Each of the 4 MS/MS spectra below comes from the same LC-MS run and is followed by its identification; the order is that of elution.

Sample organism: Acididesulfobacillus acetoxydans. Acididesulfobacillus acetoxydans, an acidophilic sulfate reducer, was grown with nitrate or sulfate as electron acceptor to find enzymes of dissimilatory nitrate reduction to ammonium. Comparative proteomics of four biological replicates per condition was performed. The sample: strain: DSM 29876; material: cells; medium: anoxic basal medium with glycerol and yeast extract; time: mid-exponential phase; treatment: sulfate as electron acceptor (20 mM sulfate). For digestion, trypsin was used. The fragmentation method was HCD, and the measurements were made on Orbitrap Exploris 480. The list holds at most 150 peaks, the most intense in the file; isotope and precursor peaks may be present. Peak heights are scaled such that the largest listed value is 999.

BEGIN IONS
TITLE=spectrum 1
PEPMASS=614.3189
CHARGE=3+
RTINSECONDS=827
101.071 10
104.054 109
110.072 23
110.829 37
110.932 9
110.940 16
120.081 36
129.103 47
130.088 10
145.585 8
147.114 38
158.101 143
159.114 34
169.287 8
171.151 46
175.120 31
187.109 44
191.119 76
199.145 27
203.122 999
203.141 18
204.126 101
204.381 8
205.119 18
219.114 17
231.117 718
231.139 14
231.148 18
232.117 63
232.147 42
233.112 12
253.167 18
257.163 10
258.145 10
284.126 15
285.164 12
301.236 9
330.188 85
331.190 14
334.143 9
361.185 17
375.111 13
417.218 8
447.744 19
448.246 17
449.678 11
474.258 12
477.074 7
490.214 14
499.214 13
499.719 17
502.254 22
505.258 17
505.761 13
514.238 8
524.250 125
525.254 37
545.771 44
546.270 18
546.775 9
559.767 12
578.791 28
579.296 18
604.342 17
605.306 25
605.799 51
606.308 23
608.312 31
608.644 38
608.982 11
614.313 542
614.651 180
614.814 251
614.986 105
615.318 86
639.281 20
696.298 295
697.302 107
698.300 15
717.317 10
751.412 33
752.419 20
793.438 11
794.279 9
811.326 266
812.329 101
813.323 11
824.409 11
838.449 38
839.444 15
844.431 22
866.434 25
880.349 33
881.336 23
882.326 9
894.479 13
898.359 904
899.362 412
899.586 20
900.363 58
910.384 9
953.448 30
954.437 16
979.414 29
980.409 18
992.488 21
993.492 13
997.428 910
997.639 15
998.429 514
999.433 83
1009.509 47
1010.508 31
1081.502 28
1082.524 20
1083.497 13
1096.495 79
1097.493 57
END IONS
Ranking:
#1 LRPNIEDHDFETKAR (prob. 90%)
Molecular formula: C79H125N25O26; Theoretical neutral mass: 1839.9228 Da; Intensity explained: 15%
Assigned peaks: immonium H at 110.072; immonium F at 120.081; y(1) at 175.120; b(4)-H2O(2+) at 232.147; b(2)-NH3 at 253.167; y(8)(2+) at 502.254; b(9)(2+) at 545.771; b(9)(2+) 13C at 546.270; b(9)(2+) 13C2 at 546.775; y(9)(2+) at 559.767; y(5) at 604.342; p-H2O(3+) at 608.312; p-NH3(3+) at 608.644; p-NH3(3+) 13C at 608.982; p(3+) at 614.313; p(3+) 13C at 614.651; p(3+) 13C2 at 614.986; p(3+) 13C3 at 615.318; y(6) at 751.412; y(6) 13C at 752.419; b(7) at 838.449; y(7) at 866.434
Likely interfering peptide: MVVSDGDYEGR, 2+, precursor 614.27. Ions: b(2) at 231.117; b(3) at 330.188; y(3) at 361.185; b(4) at 417.218; y(4) at 524.250; y(6) at 696.298; y(7) at 811.326; y(8) at 898.359; y(9) at 997.428; y(10) at 1096.495

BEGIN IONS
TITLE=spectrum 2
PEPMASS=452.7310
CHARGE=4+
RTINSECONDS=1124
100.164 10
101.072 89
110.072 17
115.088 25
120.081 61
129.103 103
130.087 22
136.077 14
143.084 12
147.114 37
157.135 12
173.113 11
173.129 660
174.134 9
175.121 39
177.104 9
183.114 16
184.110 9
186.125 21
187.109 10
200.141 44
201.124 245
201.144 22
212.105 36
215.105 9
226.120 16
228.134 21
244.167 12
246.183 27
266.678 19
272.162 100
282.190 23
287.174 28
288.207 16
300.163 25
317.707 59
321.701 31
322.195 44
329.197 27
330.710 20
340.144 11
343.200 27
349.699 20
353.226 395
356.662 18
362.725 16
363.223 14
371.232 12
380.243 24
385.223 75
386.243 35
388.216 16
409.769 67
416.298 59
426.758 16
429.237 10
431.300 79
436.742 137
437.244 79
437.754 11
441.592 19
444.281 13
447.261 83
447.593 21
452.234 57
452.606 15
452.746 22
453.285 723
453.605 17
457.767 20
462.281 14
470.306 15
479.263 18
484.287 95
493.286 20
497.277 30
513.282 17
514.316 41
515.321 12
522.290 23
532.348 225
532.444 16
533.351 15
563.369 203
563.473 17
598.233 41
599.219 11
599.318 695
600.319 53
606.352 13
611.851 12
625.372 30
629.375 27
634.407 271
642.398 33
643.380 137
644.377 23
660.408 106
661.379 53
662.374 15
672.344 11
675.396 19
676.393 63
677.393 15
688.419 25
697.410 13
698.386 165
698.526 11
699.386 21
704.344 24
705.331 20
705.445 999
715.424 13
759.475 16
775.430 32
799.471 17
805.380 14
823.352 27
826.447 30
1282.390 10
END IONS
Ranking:
#1 AMHEEPQIPNFGKPGR (prob. 90%)
Molecular formula: C79H122N24O23S; Theoretical neutral mass: 1806.8835 Da; Intensity explained: 9%
Assigned peaks: immonium Q at 101.072; immonium H at 110.072; immonium F at 120.081; y(1) at 175.121; y(3) at 329.197; b(3) at 340.144; y(7)(2+) at 388.216; y(8)(2+) at 436.742; y(8)(2+) 13C at 437.244; y(9)(2+) at 493.286; y(5)-NH3 at 497.277; y(5) at 514.316; y(5) 13C at 515.321; b(5) at 598.233; y(6) at 661.379; y(7) at 775.430; b(7) at 823.352
Likely interfering peptide: RIDVDVQTGKVK, 3+, precursor 453.27. Ions: y(1) at 147.114; y(2) at 246.183; b(3) at 385.223; y(4) at 431.300; y(5) at 532.348; b(5) at 599.318; y(6) at 660.408; b(6) at 698.386; y(7) at 759.475; b(7) at 826.447

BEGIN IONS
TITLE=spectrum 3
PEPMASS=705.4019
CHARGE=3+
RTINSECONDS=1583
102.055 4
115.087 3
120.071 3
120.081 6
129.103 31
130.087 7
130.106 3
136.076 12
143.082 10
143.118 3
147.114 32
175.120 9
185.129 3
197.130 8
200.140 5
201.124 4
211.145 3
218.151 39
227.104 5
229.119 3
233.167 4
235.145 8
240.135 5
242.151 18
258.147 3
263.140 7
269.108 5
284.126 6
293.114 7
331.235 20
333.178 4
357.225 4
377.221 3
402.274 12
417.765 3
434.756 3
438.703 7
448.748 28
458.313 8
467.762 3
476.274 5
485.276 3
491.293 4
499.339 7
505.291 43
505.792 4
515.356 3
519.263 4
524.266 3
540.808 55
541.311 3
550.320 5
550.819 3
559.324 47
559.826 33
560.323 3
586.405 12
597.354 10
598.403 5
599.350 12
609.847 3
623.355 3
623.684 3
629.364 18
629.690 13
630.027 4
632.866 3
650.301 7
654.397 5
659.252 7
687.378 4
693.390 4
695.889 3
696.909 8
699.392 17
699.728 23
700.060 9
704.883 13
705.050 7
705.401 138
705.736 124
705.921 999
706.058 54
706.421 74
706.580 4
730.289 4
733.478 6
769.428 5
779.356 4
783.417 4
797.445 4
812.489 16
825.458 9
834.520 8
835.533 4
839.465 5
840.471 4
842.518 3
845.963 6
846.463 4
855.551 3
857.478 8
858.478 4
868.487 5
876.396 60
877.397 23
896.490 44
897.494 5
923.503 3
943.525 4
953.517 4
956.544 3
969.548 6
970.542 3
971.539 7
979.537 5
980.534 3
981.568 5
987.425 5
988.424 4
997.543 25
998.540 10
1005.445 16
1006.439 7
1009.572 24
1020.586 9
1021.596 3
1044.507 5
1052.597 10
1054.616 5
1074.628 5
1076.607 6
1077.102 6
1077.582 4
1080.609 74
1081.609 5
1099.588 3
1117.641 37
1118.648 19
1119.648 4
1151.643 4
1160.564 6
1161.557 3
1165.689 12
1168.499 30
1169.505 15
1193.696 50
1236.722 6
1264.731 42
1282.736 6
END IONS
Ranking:
#1 IDGRVIGQGTPGETFKGLLR (prob. 99%)
Molecular formula: C93H156N28O28; Theoretical neutral mass: 2113.1644 Da; Intensity explained: 25%
Assigned peaks: immonium E at 102.055; immonium F at 120.081; y(1) at 175.120; a(2) at 201.124; b(2) at 229.119; a(3) at 258.147; internal PGE at 284.126; internal TFK at 377.221; y(7)(2+) at 417.765; b(9)(2+) at 448.748; y(4) at 458.313; y(10)-H2O(2+) at 550.320; y(10)-H2O(2+) 13C at 550.819; y(10)(2+) at 559.324; y(10)(2+) 13C at 559.826; y(10)(2+) 13C2 at 560.323; y(5) at 586.405; y(11)(2+) at 609.847; y(18)(3+) at 629.364; b(6) at 654.397; y(13)-H2O(2+) at 693.390; p-H2O(3+) at 699.392; p-H2O(3+) 13C at 699.728; p-H2O(3+) 13C2 at 700.060; p(3+) at 705.401; p(3+) 13C at 705.736; y(6) at 733.478; y(7) at 834.520; b(8) at 839.465; b(8) 13C at 840.471; b(9) at 896.490; b(9) 13C at 897.494; y(18)(2+) at 943.525; a(10) at 969.548; b(10)-H2O at 979.537; b(10)-H2O 13C at 980.534; b(10) at 997.543; b(10) 13C at 998.540; y(9) at 1020.586; y(9) 13C at 1021.596; b(11)-NH3 at 1077.582; y(10) at 1117.641; y(10) 13C at 1118.648; y(10) 13C2 at 1119.648
Likely interfering peptide: AAVYEPEMWDAK, 2+, precursor 705.33. Ions: b(2) at 143.082; y(1) at 147.114; y(2) at 218.151; b(3) at 242.151; y(3) at 333.178; y(5) at 650.301; y(7) at 876.396; y(9) at 1168.499

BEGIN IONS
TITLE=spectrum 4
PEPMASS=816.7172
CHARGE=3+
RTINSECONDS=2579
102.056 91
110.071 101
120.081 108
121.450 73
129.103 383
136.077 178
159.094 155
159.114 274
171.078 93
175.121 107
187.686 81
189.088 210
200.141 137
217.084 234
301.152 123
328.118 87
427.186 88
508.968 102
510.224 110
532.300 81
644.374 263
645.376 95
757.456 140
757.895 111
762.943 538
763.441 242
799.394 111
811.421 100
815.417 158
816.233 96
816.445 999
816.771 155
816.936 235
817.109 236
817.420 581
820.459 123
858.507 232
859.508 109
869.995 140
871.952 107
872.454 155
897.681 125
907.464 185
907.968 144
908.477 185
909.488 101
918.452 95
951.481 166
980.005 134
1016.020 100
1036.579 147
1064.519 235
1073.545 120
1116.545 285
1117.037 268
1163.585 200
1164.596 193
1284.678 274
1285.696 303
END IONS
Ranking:
#1 SESDSEALDAEMFKYVADSVVR (prob. 90%)
Molecular formula: C104H162N26O40S; Theoretical neutral mass: 2447.1162 Da; Intensity explained: 25%
Assigned peaks: immonium E at 102.056; immonium F at 120.081; immonium Y at 136.077; y(1) at 175.121; a(2) at 189.088; b(2) at 217.084; y(13)(2+) at 757.895; y(15)(2+) at 871.952; y(15)(2+) 13C at 872.454; y(16)(2+) at 907.464; y(16)(2+) 13C at 907.968; y(16)(2+) 13C2 at 908.477; y(9) at 1036.579; y(19)-NH3(2+) at 1064.519; y(20)(2+) at 1116.545; y(20)(2+) 13C at 1117.037